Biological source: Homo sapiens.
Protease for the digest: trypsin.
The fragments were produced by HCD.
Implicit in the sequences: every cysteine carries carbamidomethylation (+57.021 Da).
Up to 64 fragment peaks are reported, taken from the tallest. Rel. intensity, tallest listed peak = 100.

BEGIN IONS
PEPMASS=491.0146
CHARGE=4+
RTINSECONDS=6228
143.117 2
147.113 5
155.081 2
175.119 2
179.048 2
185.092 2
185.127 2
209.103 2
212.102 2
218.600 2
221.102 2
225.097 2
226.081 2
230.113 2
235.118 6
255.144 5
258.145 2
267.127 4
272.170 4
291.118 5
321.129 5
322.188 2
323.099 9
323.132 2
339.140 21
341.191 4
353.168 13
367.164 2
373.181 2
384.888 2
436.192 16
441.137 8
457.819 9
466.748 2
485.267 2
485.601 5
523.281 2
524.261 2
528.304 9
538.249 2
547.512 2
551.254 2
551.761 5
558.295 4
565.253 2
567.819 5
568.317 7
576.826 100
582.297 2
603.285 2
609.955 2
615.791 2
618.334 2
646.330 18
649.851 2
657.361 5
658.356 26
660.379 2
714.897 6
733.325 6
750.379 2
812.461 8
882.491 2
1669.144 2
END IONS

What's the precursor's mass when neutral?
That works out to 1960.029 Da: (m/z − 1.00728) × 4.

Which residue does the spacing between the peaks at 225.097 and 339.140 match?
Spacing 114.043 -> asparagine (N), residue mass 114.043.

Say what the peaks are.
175.12 = y1 +R, 272.17 = y2 +P, 812.46 = y8, 528.30 = y10++ +SR, 576.83 = y11++ +P, 384.89 = y11+++, 658.36 = y12++ +Y, 714.90 = y13++ +L, 225.10 = b2 +HS, 339.14 = b3 +N, 436.19 = b4 +P, 218.60 = b4++, 267.13 = b5++ +P, 646.33 = b6 +L, 255.14 = y2-NH3, 567.82 = y11-H2O++, 568.32 = y11-NH3++, 649.85 = y12-NH3++, 321.13 = b3-H2O, 618.33 = a6, 185.09 = internal PS, 212.10 = internal NP, 258.15 = internal VGT, 341.19 = internal PSR, 558.30 = internal PLYPS

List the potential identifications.
HSNPPLYPSRPSVGTVPR, 99%

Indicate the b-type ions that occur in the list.
b2, b3, b4, b5 and b6.